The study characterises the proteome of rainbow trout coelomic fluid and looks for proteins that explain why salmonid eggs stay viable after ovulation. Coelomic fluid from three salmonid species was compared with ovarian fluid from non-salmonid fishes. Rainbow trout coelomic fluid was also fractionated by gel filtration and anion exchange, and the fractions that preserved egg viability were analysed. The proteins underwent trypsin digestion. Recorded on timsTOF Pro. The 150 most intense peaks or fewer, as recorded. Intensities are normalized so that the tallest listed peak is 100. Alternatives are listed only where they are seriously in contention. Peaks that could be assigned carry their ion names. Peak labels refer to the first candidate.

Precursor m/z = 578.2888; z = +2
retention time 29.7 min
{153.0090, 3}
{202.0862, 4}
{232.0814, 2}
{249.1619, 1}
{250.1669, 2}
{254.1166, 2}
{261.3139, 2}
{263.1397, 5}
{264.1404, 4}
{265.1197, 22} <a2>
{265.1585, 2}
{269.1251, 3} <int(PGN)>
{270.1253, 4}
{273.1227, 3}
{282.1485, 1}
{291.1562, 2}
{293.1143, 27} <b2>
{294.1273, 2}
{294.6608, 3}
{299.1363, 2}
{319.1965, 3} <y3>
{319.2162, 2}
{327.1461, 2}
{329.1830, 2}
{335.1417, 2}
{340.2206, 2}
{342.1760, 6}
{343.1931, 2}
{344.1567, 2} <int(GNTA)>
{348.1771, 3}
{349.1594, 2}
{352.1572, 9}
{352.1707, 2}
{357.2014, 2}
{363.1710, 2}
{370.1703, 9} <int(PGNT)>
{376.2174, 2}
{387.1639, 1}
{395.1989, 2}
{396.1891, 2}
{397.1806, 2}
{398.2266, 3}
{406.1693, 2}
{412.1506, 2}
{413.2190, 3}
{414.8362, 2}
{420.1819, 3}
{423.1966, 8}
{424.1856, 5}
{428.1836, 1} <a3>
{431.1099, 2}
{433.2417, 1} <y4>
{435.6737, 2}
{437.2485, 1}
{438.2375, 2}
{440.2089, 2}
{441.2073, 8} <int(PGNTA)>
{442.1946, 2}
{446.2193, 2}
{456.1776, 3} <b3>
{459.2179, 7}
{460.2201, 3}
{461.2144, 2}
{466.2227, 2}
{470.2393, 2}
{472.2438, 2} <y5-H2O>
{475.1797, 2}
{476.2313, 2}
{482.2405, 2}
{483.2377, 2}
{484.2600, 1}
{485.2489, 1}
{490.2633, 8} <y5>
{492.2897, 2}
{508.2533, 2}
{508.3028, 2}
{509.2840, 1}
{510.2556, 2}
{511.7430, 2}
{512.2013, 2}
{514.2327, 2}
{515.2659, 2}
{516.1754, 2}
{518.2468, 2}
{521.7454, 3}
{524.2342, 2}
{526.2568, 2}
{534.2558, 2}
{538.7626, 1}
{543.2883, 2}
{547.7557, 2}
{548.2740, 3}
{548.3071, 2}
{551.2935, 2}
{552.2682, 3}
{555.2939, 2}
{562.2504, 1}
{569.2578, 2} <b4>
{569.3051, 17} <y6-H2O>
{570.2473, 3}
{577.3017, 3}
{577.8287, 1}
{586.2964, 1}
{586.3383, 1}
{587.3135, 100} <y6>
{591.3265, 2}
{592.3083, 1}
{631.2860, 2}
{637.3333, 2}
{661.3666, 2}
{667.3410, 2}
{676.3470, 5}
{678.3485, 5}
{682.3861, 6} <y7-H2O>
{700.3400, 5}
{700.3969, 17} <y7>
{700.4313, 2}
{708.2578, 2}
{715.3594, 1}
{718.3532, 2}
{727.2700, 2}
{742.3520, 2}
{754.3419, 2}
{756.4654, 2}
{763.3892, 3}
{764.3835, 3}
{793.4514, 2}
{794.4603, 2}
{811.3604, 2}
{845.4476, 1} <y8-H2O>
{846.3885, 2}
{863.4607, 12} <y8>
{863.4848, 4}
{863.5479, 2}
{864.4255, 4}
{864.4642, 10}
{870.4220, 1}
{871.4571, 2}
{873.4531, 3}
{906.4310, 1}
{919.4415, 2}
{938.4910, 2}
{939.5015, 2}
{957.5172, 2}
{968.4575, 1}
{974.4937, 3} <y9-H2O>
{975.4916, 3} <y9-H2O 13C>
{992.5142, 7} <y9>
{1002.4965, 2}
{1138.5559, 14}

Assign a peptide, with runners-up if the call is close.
{"YEYLPGNTAK": "99%"}

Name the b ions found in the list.
b2, b3 and b4.

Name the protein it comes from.
Complement 4B (Chido blood group) (A0A8K9UXE6, Oncorhynchus mykiss), residues 484 to 493 (shared; other genes: 3).

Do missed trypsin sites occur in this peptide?
No, none.

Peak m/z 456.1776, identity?
For m/z 456.1776, the assignment is b3: the first 3 residues (YEY), charge 1+.